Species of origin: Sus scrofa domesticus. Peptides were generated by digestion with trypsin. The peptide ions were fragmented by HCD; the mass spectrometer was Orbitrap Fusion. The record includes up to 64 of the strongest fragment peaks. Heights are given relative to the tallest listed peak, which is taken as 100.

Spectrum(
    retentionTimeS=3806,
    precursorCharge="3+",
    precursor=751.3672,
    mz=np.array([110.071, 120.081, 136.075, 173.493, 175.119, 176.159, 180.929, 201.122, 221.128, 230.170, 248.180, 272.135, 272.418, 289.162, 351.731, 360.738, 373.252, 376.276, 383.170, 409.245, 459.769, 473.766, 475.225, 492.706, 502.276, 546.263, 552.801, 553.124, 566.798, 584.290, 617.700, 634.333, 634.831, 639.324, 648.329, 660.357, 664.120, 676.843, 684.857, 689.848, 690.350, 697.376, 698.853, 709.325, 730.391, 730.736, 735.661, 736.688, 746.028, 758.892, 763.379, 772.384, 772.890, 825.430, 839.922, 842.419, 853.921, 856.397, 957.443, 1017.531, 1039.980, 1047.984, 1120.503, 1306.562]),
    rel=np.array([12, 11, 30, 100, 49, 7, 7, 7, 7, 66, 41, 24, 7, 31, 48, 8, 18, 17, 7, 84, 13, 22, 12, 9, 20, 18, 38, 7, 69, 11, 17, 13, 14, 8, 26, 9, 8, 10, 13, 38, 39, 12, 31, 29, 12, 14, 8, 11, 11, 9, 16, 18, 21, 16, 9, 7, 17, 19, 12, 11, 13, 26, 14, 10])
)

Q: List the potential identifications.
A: [TMT6plex]-K[TMT6plex]DDEGEYTFYAGENR (near certain, 99%)

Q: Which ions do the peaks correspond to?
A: y1+ (175.119), y2+ (289.162), y4+ (475.225), y5+ (546.263), y6+ (709.325), y7+ (856.397), y8+ (957.443), y9+ (1120.503), y11+ (1306.562), b2++ (351.731), b3++ (409.245), b4++ (473.766), b5++ (502.276), b6++ (566.798), b7++ (648.329), b8++ (698.853), b9++ (772.384), b10++ (853.921), y2-NH3+ (272.135), b7-H2O++ (639.324), b8-H2O++ (689.848), b9-H2O++ (763.379), imm F (120.081), imm Y (136.075), intact tag (230.170), b8-H2O++ iso1 (690.350), b9++ iso1 (772.890)

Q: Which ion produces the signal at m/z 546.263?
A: The peak at m/z 546.263 is the ion y5+, which here means the last 5 residues (AGENR), charge 1+.

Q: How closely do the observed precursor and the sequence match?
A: -0.1 ppm, based on a calculated m/z of 751.3672.